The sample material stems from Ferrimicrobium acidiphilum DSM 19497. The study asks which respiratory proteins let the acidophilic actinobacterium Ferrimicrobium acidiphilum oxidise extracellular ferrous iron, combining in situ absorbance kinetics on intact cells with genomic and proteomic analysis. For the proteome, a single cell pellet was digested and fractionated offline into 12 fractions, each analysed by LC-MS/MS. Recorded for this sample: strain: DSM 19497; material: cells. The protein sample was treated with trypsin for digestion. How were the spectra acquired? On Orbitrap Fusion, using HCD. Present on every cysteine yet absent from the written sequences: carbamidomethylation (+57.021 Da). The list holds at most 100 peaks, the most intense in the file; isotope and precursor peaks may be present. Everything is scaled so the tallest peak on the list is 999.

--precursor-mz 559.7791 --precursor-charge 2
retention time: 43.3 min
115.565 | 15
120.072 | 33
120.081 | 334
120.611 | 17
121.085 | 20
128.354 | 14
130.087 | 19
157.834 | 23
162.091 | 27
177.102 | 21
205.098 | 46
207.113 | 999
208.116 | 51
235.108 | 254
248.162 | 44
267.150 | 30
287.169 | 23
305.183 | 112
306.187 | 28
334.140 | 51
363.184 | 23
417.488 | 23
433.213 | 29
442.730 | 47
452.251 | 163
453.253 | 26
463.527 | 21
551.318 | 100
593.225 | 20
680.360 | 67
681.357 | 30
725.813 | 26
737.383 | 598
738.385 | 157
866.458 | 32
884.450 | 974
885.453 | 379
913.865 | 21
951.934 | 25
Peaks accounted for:
* 120.08 = imm. F
* 121.09 = imm. F 13C
* 130.09 = y1-NH3+
* 177.10 = internal FG-CO
* 205.10 = internal FG
* 207.11 = a2+
* 208.12 = a2+ 13C
* 235.11 = b2+
* 248.16 = y2+
* 287.17 = y3-H2O+
* 305.18 = y3+
* 306.19 = y3+ 13C
* 334.14 = internal FGQ(+0.98)
* 442.73 = y8++
* 452.25 = y4+
* 453.25 = y4+ 13C
* 551.32 = y5+
* 680.36 = y6+
* 737.38 = y7+
* 738.39 = y7+ 13C
* 884.45 = y8+
* 885.45 = y8+ 13C
Putative peptide: SFFGQ(+0.98)VFGTK
Certainty: confident, 99%
Mods: deamidation on Q5; Calculated mass: 1117.5444 Da; Mass error: -0.7 ppm; Backbone bonds with an ion: 7 of 9; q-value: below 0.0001; Organism: Ferrimicrobium acidiphilum